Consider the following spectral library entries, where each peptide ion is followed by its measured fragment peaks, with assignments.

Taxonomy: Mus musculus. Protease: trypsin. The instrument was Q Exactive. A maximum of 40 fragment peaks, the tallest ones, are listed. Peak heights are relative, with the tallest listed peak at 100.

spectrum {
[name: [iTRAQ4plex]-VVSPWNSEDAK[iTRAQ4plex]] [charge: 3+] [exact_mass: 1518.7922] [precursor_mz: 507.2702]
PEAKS
362.252 (100) = y2
430.278 (82) = b3
291.215 (59) = y1
412.268 (58) = b3-H2O
477.279 (57) = y3
159.092 (36) = Imm-W
130.065 (21)
145.108 (20) = intact tag
693.364 (20)
402.248 (19)
790.371 (18) = y6-NH3
343.211 (17)
343.247 (17) = b2
244.177 (16) = b1
606.322 (15) = y4
713.411 (12) = b5
588.312 (11) = y4-H2O
685.416 (11) = a5
533.287 (11)
870.506 (10)
807.398 (9) = y6
509.321 (9) = b4-H2O
284.140 (9) = int(PW)
622.353 (8)
216.182 (8) = a1
527.331 (8) = b4
686.397 (8)
404.299 (8)
771.437 (7)
374.252 (7)
250.172 (7)
189.087 (7)
515.332 (7)
110.071 (6)
598.369 (6)
434.218 (6)
256.145 (6) = int(PW-CO)
402.284 (5) = a3
638.290 (5)
175.119 (5)
}
Assignment confidence: secure

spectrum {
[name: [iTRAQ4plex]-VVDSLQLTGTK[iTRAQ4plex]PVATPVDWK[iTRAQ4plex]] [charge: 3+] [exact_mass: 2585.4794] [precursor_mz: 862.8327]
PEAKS
477.294 (100) = y2
291.215 (40) = y1
145.108 (37) = intact tag
458.273 (36) = b3
788.443 (32) = y5
244.177 (24) = b1
545.306 (23) = b4
786.448 (18) = b6
388.267 (17)
1156.648 (17) = y9
228.182 (15)
592.322 (15) = y3
527.295 (14) = b4-H2O
640.379 (14) = b5-H2O
216.182 (12) = a1
658.390 (10) = b5
343.246 (9) = b2
460.267 (9) = y2-NH3
889.491 (8) = y6
312.155 (8) = int(PVD)
960.528 (7) = y7
532.320 (7) = int(TGTK[iTRAQ4plex])
169.134 (6) = int(PV-CO)
301.199 (6)
675.418 (6)
899.533 (6) = b7
369.213 (6) = int(PVAT)
475.291 (6)
159.092 (5) = Imm-W
197.128 (5) = int(PV)
384.248 (5)
715.927 (5) = b11(2+)
431.273 (5) = int(GTK[iTRAQ4plex])
298.139 (4)
645.404 (4)
799.481 (4)
462.246 (4)
268.166 (4) = int(PVA)
630.396 (4) = a5
627.396 (4)
}
Assignment confidence: secure

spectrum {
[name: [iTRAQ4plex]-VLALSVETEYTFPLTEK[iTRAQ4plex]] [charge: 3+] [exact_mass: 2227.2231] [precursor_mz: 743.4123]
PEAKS
731.443 (100) = y5
120.081 (90) = Imm-F
136.076 (89) = Imm-Y
428.298 (78) = b3
291.215 (76) = y1
521.305 (55) = y3
610.404 (48) = b5-H2O
175.119 (48)
541.382 (41) = b4
420.256 (40) = y2
628.414 (37) = b5
183.149 (37) = int(PL-CO)
709.475 (35) = b6-H2O
645.369 (34)
145.108 (32) = intact tag
856.526 (30) = b7
110.071 (27)
627.359 (26)
357.262 (26) = b2
634.389 (26) = y4
404.299 (22)
315.215 (22)
465.159 (22)
631.337 (21)
726.426 (21)
159.091 (21)
703.425 (21)
133.043 (20)
287.220 (20)
878.509 (20) = y6
231.097 (18) = int(ET)
909.553 (17)
431.235 (17)
229.118 (17) = int(VE)
544.320 (17)
657.409 (17)
1041.969 (17)
213.087 (17) = int(ET-H2O)
202.131 (16)
211.143 (16) = int(PL)
}
Assignment confidence: secure

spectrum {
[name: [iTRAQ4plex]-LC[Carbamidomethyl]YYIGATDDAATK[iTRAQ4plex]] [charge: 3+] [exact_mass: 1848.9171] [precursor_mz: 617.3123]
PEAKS
744.351 (100) = b4
581.287 (80) = b3
392.262 (65) = y2
463.300 (55) = y3
291.215 (41) = y1
534.337 (37) = y4
914.456 (35) = b6
716.356 (34) = a4
136.076 (33) = Imm-Y
418.224 (28) = b2
649.364 (25) = y5
857.435 (25) = b5
553.293 (20) = a3
764.391 (20) = y6
332.108 (17) = int(TDD)
490.278 (13)
217.082 (11) = int(TD)
445.289 (10) = y3-H2O
985.493 (9) = b7
442.156 (9)
865.438 (9) = y7
358.681 (8)
993.498 (8) = y9
145.108 (7) = intact tag
516.327 (7) = y4-H2O
975.487 (6) = y9-H2O
385.135 (6)
631.352 (6) = y5-H2O
258.193 (6) = b1
230.113 (6) = int(GAT)
231.061 (5) = int(DD)
746.379 (5) = y6-H2O
742.347 (5)
829.439 (5) = a5
173.092 (5) = int(AT)
403.145 (5) = int(ATDD)
327.129 (4)
302.098 (4) = int(DDA)
374.252 (4) = y2-H2O
457.731 (4)
}
Assignment confidence: secure